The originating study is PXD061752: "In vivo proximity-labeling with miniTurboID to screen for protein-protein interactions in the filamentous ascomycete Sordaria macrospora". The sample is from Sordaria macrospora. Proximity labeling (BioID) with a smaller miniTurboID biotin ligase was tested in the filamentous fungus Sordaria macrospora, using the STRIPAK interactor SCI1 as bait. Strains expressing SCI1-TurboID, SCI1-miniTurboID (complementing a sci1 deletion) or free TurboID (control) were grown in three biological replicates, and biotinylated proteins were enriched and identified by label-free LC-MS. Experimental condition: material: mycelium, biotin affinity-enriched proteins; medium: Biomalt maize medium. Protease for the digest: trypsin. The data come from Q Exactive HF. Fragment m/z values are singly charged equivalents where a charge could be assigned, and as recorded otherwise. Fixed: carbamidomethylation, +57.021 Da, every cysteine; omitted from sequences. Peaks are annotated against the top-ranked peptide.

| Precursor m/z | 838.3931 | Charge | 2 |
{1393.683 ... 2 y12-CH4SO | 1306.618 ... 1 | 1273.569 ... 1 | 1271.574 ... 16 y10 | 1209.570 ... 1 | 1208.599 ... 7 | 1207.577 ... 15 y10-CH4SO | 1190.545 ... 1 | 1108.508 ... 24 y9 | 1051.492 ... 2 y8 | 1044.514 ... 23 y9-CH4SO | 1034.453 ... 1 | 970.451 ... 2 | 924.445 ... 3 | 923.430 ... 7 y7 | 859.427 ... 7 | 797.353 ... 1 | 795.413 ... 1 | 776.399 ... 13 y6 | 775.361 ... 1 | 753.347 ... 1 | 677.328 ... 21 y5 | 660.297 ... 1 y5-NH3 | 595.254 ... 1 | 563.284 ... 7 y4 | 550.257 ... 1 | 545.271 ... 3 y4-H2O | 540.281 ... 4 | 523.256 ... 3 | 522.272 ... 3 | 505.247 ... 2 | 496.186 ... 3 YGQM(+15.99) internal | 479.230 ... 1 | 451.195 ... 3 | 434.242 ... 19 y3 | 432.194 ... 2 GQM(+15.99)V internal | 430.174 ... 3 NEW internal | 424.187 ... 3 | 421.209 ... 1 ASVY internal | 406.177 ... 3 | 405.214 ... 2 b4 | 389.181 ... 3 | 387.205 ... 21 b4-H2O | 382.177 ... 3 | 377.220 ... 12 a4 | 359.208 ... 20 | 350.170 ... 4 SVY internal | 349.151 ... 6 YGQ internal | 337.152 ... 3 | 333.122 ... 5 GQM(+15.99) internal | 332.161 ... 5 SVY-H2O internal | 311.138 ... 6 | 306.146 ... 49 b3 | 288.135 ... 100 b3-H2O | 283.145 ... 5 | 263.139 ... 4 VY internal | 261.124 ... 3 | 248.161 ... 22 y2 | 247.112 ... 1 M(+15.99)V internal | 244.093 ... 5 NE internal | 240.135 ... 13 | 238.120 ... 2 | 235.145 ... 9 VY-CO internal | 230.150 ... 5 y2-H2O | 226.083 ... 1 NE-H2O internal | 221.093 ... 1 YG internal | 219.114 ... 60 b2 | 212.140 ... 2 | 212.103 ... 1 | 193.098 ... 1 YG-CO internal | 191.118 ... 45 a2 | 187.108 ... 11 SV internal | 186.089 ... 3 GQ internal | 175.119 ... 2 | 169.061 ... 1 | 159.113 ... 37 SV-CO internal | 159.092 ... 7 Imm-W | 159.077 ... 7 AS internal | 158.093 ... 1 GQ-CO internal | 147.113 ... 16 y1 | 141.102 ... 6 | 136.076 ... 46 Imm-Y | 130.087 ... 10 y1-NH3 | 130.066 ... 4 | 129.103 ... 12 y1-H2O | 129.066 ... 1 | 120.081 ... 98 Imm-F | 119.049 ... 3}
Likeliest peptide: FASVYGQM(+15.99)VNEWTK - confident
Molecular formula: C76H110N18O23S | Theoretical neutral mass: 1674.7712 Da | Explained intensity: 85% | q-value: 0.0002 | Source protein: Reverse transcriptase domain-containing protein (SMACR_06591, A0A8S8ZYK5) | Protein's organism: Sordaria macrospora